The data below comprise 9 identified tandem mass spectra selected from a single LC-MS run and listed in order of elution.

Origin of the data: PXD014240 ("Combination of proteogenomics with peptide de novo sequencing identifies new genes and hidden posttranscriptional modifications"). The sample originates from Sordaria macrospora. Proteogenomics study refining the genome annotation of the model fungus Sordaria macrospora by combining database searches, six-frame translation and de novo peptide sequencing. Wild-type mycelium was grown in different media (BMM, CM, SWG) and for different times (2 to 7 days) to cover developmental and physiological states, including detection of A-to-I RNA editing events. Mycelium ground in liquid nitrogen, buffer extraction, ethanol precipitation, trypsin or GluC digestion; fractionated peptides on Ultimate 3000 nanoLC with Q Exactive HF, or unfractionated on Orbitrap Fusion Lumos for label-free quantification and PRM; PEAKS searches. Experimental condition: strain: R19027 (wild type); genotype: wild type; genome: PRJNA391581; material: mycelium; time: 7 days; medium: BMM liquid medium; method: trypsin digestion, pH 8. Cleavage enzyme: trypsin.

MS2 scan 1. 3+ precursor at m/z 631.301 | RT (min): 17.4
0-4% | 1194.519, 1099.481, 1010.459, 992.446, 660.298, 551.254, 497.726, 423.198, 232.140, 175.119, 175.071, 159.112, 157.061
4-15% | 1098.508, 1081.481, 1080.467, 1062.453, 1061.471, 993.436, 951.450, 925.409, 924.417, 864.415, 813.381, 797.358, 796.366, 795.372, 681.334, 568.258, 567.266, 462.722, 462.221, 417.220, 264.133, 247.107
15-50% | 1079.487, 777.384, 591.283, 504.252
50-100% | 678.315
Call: QYVGHIDQSSVSSSGQGR
Est. probability: 99%
Alternatives: none close
Monoisotopic mass: 1890.8820 Da | Explained intensity: 71% | Backbone bonds with an ion: 10 of 17 | Species: Sordaria macrospora
Explained peaks:
int(SS-H2O) 157.061
int(SS) 175.071
y(1)+ 175.119
y(2)+ 232.140
a(2)+ 264.133
y(4)+ 417.220
int(GHID) 423.198
b(8)-H2O++ 462.221
y(5)+ 504.252
b(5)-H2O+ 567.266
y(6)+ 591.283
y(7)+ 678.315
b(6)-NH3+ 681.334
y(8)+ 777.384
b(7)-H2O+ 795.372
b(7)-NH3+ 796.366
b(7)+ 813.381
y(9)+ 864.415
b(8)-NH3+ 924.417
y(10)+ 951.450
b(9)-H2O+ 1010.459

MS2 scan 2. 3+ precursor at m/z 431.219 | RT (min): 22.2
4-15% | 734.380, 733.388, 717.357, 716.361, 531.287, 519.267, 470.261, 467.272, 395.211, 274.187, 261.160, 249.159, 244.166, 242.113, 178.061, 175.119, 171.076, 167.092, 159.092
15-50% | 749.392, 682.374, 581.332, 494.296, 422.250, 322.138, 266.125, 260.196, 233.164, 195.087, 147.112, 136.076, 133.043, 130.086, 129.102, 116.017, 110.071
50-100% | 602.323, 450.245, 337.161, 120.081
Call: GHAALC[+57.0215]TSAYLK
Est. probability: 99%
Alternatives: none close
Monoisotopic mass: 1290.6391 Da | Explained intensity: 55% | Backbone bonds with an ion: 9 of 11 | Species: Sordaria macrospora
Explained peaks:
immonium H 110.071
y(1)-H2O+ 129.102
y(1)-NH3+ 130.086
immonium C(cam) 133.043
immonium Y 136.076
y(1)+ 147.112
a(2)+ 167.092
b(2)+ 195.087
y(2)+ 260.196
b(3)+ 266.125
int(SAY) 322.138
b(4)+ 337.161
a(5)+ 422.250
b(5)+ 450.245
y(4)+ 494.296
y(5)+ 581.332
y(6)+ 682.374

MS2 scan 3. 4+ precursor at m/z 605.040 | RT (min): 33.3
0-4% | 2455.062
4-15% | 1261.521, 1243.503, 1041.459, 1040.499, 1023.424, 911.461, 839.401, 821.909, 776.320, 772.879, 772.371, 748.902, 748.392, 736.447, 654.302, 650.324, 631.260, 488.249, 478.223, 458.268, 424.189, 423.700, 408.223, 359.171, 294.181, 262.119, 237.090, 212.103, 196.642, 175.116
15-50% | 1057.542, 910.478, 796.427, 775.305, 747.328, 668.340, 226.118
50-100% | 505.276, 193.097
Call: GYKEC[+57.0215]HVGADGSVFNKYPNFK
Est. probability: 99%
Alternatives: none close
Monoisotopic mass: 2416.1270 Da | Explained intensity: 70% | Backbone bonds with an ion: 11 of 20 | Species: Sordaria macrospora
Explained peaks:
a(2)+ 193.097
int(PN) 212.103
int(FN) 262.119
y(2)+ 294.181
int(PNF) 359.171
y(3)+ 408.223
b(4)+ 478.223
y(4)-NH3+ 488.249
y(4)+ 505.276
b(12)++ 631.260
y(5)+ 668.340
y(14)++ 772.371
b(6)+ 775.305
y(6)+ 796.427
y(15)++ 821.909
y(7)+ 910.478
y(8)-NH3+ 1040.499
y(8)+ 1057.542
b(12)-H2O+ 1243.503
b(12)+ 1261.521

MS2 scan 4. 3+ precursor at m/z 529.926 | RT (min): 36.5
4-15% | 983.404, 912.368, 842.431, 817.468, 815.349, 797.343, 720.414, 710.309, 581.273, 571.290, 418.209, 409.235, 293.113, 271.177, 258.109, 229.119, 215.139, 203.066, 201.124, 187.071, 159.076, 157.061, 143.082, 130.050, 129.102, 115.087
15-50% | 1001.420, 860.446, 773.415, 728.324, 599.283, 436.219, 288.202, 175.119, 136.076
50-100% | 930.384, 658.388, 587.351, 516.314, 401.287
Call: KGSYYESDAADLIR
Est. probability: 99%
Alternatives: none close
Monoisotopic mass: 1586.7577 Da | Explained intensity: 95% | Backbone bonds with an ion: 10 of 13 | Species: Sordaria macrospora
Explained peaks:
int(AA-CO) 115.087
immonium Y 136.076
int(AA) 143.082
int(DA-CO) 159.076
y(1)+ 175.119
int(DA) 187.071
int(DL-CO) 201.124
int(SD) 203.066
int(DL) 229.119
int(DAA) 258.109
y(2)-NH3+ 271.177
y(2)+ 288.202
int(YE) 293.113
y(3)+ 401.287
b(4)-H2O+ 418.209
b(4)+ 436.219
y(4)+ 516.314
a(5)+ 571.290
b(5)-H2O+ 581.273
y(5)+ 587.351
b(5)+ 599.283
y(6)+ 658.388
b(6)-H2O+ 710.309
b(6)+ 728.324
y(7)+ 773.415
b(7)-H2O+ 797.343
b(7)+ 815.349
y(8)-H2O+ 842.431
y(8)+ 860.446
b(8)-H2O+ 912.368
b(8)+ 930.384
b(9)-H2O+ 983.404
b(9)+ 1001.420

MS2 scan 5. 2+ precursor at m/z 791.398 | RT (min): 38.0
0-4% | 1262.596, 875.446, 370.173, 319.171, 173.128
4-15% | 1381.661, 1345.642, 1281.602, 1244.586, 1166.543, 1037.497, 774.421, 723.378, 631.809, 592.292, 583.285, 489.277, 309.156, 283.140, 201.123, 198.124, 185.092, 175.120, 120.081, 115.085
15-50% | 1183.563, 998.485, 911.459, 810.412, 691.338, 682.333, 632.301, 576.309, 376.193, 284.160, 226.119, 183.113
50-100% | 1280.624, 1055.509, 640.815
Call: VTTPQGSTSFSIGGSR
Est. probability: 99%
Alternatives: none close
Monoisotopic mass: 1580.7794 Da | Explained intensity: 93% | Backbone bonds with an ion: 13 of 15 | Species: Sordaria macrospora
Explained peaks:
immonium F 120.081
a(2)+ 173.128
y(1)+ 175.120
b(2)-H2O+ 183.113
int(PQ-CO) 198.124
b(2)+ 201.123
int(PQ) 226.119
int(PQG) 283.140
b(3)-H2O+ 284.160
y(3)+ 319.171
int(PQGS) 370.173
y(4)+ 376.193
y(5)+ 489.277
y(6)+ 576.309
y(12)-H2O++ 583.285
y(12)++ 592.292
y(13)-H2O++ 631.809
y(13)-NH3++ 632.301
y(13)++ 640.815
y(14)-H2O++ 682.333
y(14)++ 691.338
y(7)+ 723.378
y(8)+ 810.412
y(9)+ 911.459
y(10)+ 998.485
y(11)-H2O+ 1037.497
y(11)+ 1055.509
y(12)-NH3+ 1166.543
y(12)+ 1183.563
y(13)+ 1280.624
y(14)+ 1381.661

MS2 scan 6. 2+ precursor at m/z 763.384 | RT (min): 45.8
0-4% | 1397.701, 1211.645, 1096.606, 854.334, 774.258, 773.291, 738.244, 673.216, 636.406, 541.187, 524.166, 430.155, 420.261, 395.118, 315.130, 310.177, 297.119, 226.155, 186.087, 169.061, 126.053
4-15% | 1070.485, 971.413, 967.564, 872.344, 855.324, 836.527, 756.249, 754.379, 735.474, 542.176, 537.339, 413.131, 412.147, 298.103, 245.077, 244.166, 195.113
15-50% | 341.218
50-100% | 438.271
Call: QGEDEMTVVVPPPK
Est. probability: 99%
Alternatives: none close
Monoisotopic mass: 1524.7494 Da | Explained intensity: 89% | Backbone bonds with an ion: 12 of 13 | Species: Sordaria macrospora
Explained peaks:
b(2)-NH3+ 169.061
b(2)+ 186.087
int(PP) 195.113
y(2)-H2O+ 226.155
y(2)+ 244.166
int(ED) 245.077
b(3)-H2O+ 297.119
b(3)-NH3+ 298.103
b(3)+ 315.130
y(3)+ 341.218
b(4)-H2O+ 412.147
b(4)-NH3+ 413.131
y(4)-H2O+ 420.261
b(4)+ 430.155
y(4)+ 438.271
y(5)+ 537.339
b(5)-H2O+ 541.187
b(5)-NH3+ 542.176
y(6)+ 636.406
b(6)-NH3+ 673.216
y(7)+ 735.474
prec-H2O++ 754.379
b(7)-NH3+ 774.258
y(8)+ 836.527
b(8)-H2O+ 872.344
y(9)+ 967.564
b(9)-H2O+ 971.413
b(10)-H2O+ 1070.485
y(10)+ 1096.606
y(11)+ 1211.645
y(13)+ 1397.701

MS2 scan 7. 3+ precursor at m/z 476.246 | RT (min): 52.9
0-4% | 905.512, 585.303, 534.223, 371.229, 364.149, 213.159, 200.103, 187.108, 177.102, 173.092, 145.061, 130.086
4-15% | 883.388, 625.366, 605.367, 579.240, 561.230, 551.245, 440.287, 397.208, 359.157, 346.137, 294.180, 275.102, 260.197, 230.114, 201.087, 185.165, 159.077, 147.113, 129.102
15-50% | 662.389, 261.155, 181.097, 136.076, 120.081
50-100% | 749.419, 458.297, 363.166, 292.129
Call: SAAEYGVSGFPTIK
Est. probability: 99%
Alternatives: none close
Monoisotopic mass: 1425.7140 Da | Explained intensity: 69% | Backbone bonds with an ion: 11 of 13 | Species: Sordaria macrospora
Explained peaks:
immonium F 120.081
y(1)-H2O+ 129.102
y(1)-NH3+ 130.086
immonium Y 136.076
int(SG) 145.061
y(1)+ 147.113
b(2)+ 159.077
int(AE-CO) 173.092
int(VS) 187.108
int(AE) 201.087
b(3)+ 230.114
y(2)+ 260.197
int(SGF) 292.129
y(5)-H2O++ 294.180
int(AEY-H2O) 346.137
b(4)+ 359.157
int(AEY) 364.149
y(4)-H2O+ 440.287
y(4)+ 458.297
a(6)+ 551.245
b(6)-H2O+ 561.230
b(6)+ 579.240
y(5)+ 605.367
y(6)+ 662.389
y(7)+ 749.419
y(9)+ 905.512

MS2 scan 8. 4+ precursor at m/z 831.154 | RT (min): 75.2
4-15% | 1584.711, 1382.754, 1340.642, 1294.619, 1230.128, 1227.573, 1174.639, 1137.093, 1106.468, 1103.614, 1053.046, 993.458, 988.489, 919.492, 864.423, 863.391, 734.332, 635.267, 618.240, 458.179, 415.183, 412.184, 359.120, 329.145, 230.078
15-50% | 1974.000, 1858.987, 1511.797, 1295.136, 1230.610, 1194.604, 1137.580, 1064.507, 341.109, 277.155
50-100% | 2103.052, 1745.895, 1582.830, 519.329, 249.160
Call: YIENDVEADGLEDLYAEAHAAIREDPFKK
Est. probability: 99%
Alternatives: none close
Monoisotopic mass: 3320.5837 Da | Explained intensity: 81% | Backbone bonds with an ion: 18 of 28 | Species: Sordaria macrospora
Explained peaks:
int(ND) 230.078
a(2)+ 249.160
b(2)+ 277.155
int(NDV) 329.145
int(END-H2O) 341.109
int(END) 359.120
int(DVEA) 415.183
y(4)+ 519.329
b(5)-NH3+ 618.240
b(5)+ 635.267
b(6)+ 734.332
b(7)+ 863.391
y(7)+ 919.492
y(9)+ 1103.614
b(10)+ 1106.468
y(20)++ 1137.093
y(10)+ 1174.639
y(21)++ 1194.604
y(22)++ 1230.128
y(23)++ 1294.619
y(12)+ 1382.754
y(13)+ 1511.797
y(14)+ 1582.830
y(15)+ 1745.895
y(16)+ 1858.987
y(17)+ 1974.000
y(18)+ 2103.052

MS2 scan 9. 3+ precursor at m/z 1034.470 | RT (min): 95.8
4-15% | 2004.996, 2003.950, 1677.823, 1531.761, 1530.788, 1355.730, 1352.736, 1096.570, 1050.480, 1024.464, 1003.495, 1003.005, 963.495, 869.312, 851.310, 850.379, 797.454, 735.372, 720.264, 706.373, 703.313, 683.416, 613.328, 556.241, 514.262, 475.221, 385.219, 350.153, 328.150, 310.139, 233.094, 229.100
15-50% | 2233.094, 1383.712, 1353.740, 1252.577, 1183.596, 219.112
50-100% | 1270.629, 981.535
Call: AFMTDDGMPMPTEFFLSSDPSAIVEHTK
Est. probability: 99%
Alternatives: none close
Monoisotopic mass: 3100.3868 Da | Explained intensity: 75% | Backbone bonds with an ion: 15 of 27 | Species: Sordaria macrospora
Explained peaks:
b(2)+ 219.112
int(MP) 229.100
int(MT) 233.094
int(PTE-H2O) 310.139
int(PTE) 328.150
b(3)+ 350.153
y(3)+ 385.219
int(PTEF) 475.221
y(4)+ 514.262
int(PMPTE) 556.241
y(5)+ 613.328
int(PMPTEF) 703.313
b(7)-H2O+ 720.264
int(PTEFFL) 735.372
y(7)+ 797.454
b(8)-H2O+ 851.310
b(8)+ 869.312
y(9)+ 981.535
y(18)++ 1003.005
y(10)+ 1096.570
y(11)+ 1183.596
y(12)+ 1270.629
y(13)+ 1383.712
y(14)+ 1530.788
y(15)+ 1677.823
y(18)+ 2004.996
y(20)+ 2233.094